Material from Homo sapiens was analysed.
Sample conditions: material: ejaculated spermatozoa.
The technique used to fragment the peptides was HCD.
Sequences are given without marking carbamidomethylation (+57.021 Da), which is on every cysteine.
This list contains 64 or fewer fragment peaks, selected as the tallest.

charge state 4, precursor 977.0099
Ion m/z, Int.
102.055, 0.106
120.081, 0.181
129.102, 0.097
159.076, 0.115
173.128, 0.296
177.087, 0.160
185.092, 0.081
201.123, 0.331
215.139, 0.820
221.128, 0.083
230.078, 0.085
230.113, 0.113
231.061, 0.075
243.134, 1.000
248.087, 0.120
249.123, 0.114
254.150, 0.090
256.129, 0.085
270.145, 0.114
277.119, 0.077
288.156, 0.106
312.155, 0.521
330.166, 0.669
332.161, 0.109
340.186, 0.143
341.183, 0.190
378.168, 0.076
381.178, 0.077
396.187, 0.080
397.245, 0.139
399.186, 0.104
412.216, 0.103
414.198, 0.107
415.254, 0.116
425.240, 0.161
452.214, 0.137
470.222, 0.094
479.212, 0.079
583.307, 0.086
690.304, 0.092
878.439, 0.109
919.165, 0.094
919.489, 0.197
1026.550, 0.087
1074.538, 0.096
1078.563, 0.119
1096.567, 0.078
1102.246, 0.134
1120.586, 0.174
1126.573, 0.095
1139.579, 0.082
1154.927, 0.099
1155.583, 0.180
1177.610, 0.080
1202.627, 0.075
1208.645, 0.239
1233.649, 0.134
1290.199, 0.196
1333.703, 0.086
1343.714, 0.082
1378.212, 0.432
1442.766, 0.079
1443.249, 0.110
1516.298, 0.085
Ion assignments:
177.087 → y2 +SA
1074.538 → y10
1202.627 → y11 +K
1208.645 → y22^2
1378.212 → y25^2 +PLE
919.165 → y25^3
1442.766 → y26^2 +E
1516.298 → y27^2 +F
1078.563 → y29^3 +TT
1102.246 → y30^3 +A
1154.927 → y32^3 +SA
243.134 → b2 +LE
330.166 → b3 +S
159.076 → y2-18
312.155 → b3-18
425.240 → b4-18
583.307 → b6-18
1120.586 → b21-18^2
215.139 → a2
173.128 → SL-28 internal
201.123 → SL internal
221.128 → TF-28 internal
230.078 → DN internal
230.113 → SAA internal
249.123 → TF internal
270.145 → SLS-18 internal
277.119 → FE internal
288.156 → SLS internal
340.186 → EPL internal
378.168 → TFE internal
414.198 → DIQG internal
479.212 → TTFE internal
102.055 → E immonium
120.081 → F immonium
Candidates, best first:
1. LESLSAATTFEPLEPVKDTDIQGFLKNEKDNALLSA: good, 90%
Mods: none | Formula: C173H278N42O60 | Calculated monoisotopic mass: 3903.9993 Da | Explained intensity: 68% | Bonds covered: 12 of 35 | Protein: Nuclear pore complex protein Nup93 (NUP93, Q8N1F7) | Protein's organism: Homo sapiens | Neutral mass: 3904.010 Da | Order not shown by the fragments: L1-E2, S5-A6, P12-E14, P15-L25, N27-L34, S35-A36